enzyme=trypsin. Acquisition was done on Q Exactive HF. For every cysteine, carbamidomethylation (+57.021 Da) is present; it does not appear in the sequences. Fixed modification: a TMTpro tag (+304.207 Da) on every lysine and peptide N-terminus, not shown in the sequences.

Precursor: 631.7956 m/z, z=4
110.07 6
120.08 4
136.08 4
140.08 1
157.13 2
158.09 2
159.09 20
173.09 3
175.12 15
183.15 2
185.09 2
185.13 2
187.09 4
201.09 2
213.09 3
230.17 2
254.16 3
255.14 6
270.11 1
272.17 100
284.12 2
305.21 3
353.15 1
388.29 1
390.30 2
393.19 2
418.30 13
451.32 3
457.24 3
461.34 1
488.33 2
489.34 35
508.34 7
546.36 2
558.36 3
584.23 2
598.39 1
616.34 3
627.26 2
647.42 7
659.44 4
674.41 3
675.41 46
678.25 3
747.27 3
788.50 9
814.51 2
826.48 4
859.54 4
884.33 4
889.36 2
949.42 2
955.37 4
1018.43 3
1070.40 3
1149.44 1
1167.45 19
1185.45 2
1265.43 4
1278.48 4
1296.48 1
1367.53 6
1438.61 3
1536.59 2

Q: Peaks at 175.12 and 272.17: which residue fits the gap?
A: A residue mass of 97.05, that of proline (P), matches the observed gap of 97.05.

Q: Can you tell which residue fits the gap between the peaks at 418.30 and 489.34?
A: Spacing 71.04 -> alanine (A), residue mass 71.04.

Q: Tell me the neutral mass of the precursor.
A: The value is 2523.153 Da, the product of (m/z − 1.00728) and 4.

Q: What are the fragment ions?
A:
| m/z | ion |
|---|---|
| 175.12 | y1 |
| 272.17 | y2 |
| 949.42 | y7 |
| 1536.59 | y12 |
| 418.30 | b1 |
| 489.34 | b2 |
| 675.41 | b3 |
| 788.50 | b4 |
| 859.54 | b5 |
| 158.09 | y1-NH3 |
| 254.16 | y2-H2O |
| 255.14 | y2-NH3 |
| 1438.61 | y12-H3PO4 |
| 390.30 | a1 |
| 461.34 | a2 |
| 647.42 | a3 |
| 157.13 | LA-CO internal |
| 173.09 | AE-CO internal |
| 185.09 | PD-CO internal |
| 185.13 | LA internal |
| 201.09 | AE internal |
| 213.09 | PD internal |
| 284.12 | PDA internal |
| 110.07 | imm H |
| 120.08 | imm F |
| 136.08 | imm Y |
| 159.09 | imm W |
| 305.21 | whole tag |

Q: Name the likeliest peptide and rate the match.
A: LAWLAEPDAHS[Phospho]HFDYDPR
Confidence: 98%
Close rivals: none close

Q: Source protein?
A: Voltage-gated potassium channel KCNC1 (Kcnc1, P25122), residues 34 to 51.